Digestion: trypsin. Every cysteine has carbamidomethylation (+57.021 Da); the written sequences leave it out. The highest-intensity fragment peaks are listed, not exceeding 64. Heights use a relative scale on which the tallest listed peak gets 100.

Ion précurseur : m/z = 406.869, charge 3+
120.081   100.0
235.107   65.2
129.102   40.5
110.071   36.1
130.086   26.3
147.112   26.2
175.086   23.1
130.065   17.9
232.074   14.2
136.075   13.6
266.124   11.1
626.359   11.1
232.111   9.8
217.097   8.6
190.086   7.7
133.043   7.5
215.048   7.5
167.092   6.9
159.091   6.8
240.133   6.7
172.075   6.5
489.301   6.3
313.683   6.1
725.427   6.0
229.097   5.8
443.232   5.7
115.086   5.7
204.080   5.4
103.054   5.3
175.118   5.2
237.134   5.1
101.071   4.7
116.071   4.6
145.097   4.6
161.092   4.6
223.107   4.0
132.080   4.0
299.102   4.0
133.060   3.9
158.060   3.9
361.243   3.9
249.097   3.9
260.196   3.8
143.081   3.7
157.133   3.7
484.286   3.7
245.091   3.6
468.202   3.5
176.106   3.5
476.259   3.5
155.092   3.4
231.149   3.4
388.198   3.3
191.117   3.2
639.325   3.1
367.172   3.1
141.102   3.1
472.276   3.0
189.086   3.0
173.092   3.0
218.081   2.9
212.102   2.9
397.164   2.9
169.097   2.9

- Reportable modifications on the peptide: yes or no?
  The answer is no.

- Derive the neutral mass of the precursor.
  1217.585 Da, calculated as (m/z − 1.00728) × 3.

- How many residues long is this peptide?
  Residues: 10.

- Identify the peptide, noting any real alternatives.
  1. DFACVHQTLK (prob. 0.99)

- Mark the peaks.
  147.112 -> y1, 260.196 -> y2, 361.243 -> y3, 489.301 -> y4, 626.359 -> y5, 313.683 -> y5 2+, 725.427 -> y6, 443.232 -> y7 2+, 129.102 -> y1-H2O, 130.086 -> y1-NH3, 472.276 -> y4-NH3, 245.091 -> b2-H2O, 235.107 -> a2, 204.080 -> internal AC-CO, 232.074 -> internal AC, 237.134 -> internal VH, 266.124 -> internal HQ, 367.172 -> internal HQT, 397.164 -> internal CVH, 468.202 -> internal ACVH, 101.071 -> imm. Q, 110.071 -> imm. H, 120.081 -> imm. F, 133.043 -> imm. C(cam)

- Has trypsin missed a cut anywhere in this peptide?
  It has none.